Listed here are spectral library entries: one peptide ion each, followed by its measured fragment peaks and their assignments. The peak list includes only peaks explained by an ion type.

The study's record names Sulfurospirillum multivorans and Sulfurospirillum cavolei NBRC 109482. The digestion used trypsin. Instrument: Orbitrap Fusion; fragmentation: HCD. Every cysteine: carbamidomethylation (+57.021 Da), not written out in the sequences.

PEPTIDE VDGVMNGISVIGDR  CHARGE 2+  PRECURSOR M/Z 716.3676
1061.542 / 999 = y10
272.124 / 793 = b3
930.502 / 770 = y9
646.353 / 647 = y6
816.459 / 530 = y8
343.198 / 343 = a4
175.119 / 268 = y1
347.167 / 239 = y3
460.252 / 188 = y4
371.193 / 179 = b4
215.103 / 177 = b2
759.434 / 130 = y7
1044.516 / 124 = y10-NH3
559.321 / 102 = y5
1217.633 / 93 = y12
403.165 / 84 = internal DGVM
187.108 / 77 = a2
913.476 / 72 = y9-NH3
244.129 / 66 = a3
599.250 / 54 = b6-NH3
1332.660 / 49 = y13
290.146 / 42 = y2
656.272 / 42 = b7-NH3
246.091 / 40 = internal MN
Match confidence: near certain